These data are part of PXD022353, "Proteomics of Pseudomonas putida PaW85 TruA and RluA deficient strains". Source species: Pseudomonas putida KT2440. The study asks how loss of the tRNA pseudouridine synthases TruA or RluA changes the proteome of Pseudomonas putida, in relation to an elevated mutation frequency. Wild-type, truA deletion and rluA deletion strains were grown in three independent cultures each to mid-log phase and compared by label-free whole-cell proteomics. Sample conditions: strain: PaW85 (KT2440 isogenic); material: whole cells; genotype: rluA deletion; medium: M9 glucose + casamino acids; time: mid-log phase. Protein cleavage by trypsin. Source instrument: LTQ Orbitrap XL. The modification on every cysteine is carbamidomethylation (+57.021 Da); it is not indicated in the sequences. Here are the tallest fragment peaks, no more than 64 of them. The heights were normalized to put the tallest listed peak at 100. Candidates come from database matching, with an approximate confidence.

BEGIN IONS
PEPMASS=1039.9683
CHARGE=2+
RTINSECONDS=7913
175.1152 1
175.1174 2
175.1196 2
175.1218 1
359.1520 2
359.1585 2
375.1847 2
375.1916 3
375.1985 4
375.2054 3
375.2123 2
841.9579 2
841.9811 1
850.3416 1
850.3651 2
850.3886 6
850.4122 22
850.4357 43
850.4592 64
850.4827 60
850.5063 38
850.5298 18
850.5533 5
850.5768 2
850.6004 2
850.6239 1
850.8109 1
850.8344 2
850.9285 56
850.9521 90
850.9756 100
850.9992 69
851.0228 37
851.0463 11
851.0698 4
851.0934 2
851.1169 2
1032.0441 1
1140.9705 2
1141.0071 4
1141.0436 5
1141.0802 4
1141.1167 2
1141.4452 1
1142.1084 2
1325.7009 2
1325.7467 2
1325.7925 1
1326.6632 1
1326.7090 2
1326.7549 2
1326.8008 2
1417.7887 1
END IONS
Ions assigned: none
Best candidate: none found